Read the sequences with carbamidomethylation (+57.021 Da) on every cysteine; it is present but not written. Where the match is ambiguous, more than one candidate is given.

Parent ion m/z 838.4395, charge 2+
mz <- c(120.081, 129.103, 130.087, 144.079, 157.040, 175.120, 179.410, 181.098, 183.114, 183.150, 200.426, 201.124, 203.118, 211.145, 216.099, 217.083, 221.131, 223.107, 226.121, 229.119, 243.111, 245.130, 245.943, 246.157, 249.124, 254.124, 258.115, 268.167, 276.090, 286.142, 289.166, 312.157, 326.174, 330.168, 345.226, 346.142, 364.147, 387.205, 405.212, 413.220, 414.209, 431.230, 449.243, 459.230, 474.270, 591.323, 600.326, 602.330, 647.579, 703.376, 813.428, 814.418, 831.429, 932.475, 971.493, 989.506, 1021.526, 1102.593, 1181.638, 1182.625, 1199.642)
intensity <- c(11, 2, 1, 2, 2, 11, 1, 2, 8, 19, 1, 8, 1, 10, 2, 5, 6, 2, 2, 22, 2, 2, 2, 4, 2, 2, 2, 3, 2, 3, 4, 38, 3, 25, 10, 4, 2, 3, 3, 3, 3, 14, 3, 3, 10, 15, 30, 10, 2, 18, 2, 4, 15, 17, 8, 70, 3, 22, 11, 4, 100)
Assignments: [(120.081, "Imm-F"), (175.120, "y1+"), (183.150, "int(PL-CO)"), (201.124, "a2+"), (211.145, "int(PL)"), (217.083, "int(DT)"), (221.131, "int(TF-CO)"), (229.119, "b2+"), (245.130, "int(FP)"), (246.157, "y2+"), (249.124, "int(TF)"), (268.167, "int(PLG)"), (312.157, "b3-H2O+"), (330.168, "b3+"), (345.226, "y3+"), (459.230, "b4-H2O+"), (474.270, "y4+"), (591.323, "y11-H2O++"), (600.326, "y11++"), (602.330, "y5+"), (703.376, "y6+"), (813.428, "y7-H2O+"), (831.429, "y7+"), (971.493, "y9-H2O+"), (989.506, "y9+"), (1102.593, "y10+"), (1181.638, "y11-H2O+"), (1182.625, "y11-NH3+"), (1199.642, "y11+")]
Proposed peptide: LDTFPLGTQTQEVAR (0.99)
Modifications: none | Molecular formula: C73H118N20O25 | Precursor mass error: +4.0 ppm | Intensity explained: 82% | Organism: Homo sapiens | Order not shown by the fragments: L1-D2, G7-T8

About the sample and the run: Species sampled: Homo sapiens. Enzyme used for proteolysis: trypsin. Which fragmentation method? HCD.